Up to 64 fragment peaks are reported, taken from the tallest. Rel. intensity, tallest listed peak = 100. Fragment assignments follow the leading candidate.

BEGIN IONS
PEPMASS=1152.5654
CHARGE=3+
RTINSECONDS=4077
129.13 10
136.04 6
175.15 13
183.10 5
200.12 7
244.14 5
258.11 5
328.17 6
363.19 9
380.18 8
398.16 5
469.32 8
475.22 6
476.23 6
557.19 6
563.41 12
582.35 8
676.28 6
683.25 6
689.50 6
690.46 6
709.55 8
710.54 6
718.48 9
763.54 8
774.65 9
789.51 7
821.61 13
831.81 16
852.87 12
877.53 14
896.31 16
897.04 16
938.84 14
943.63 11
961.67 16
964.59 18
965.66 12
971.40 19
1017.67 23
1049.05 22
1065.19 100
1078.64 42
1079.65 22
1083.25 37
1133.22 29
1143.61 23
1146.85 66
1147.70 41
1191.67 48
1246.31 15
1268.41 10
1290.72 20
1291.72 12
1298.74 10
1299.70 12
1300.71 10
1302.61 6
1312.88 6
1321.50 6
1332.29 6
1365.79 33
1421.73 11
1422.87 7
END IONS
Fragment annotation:
136.04 Y immonium
175.15 y1
183.10 b2-NH3
200.12 b2
244.14 y2-H2O
328.17 b3
363.19 y3
476.23 y4
563.41 y5
763.54 y7
774.65 b13++
877.53 y8
964.59 y9
965.66 y9 isotope
1017.67 b17++
1065.19 b28+++
1078.64 y10
1079.65 y10 isotope
1083.25 b18++
1143.61 b10
1191.67 y11
1246.31 b21++
1290.72 y12
1291.72 y12 isotope
1312.88 y23-H2O++
1421.73 y13
1422.87 y13 isotope
Ranked matches:
#1 AQQEAERENSKYLDEELMVLNSNSISLTSR via the M+1 peak, probability 0.90
Mods: none
Elemental formula: C143H236N42O55S
Calculated mass: 3453.6682 Da
Explained intensity: 50%
Protein: LIM domain only 7 (Lmo7, A0AAQ4VMW3)
Protein positions: 1271-1300
Residues whose order the peaks leave open: A1-Q2, E4-S10, K11-L13, D14-L17, S24-I25

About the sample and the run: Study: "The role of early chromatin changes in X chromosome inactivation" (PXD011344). The specimen is from Mus musculus. Sample details: strain: TX1072 female embryonic stem cell line or derived clone; material: embryonic stem cell nuclear extract; extract: anti-FLAG immunoprecipitation, on-bead digest. Proteolysis was carried out with trypsin. Tandem mass spectra were obtained on Orbitrap Fusion by means of HCD fragmentation. Expect fragment mass errors of up to 0.5 m/z.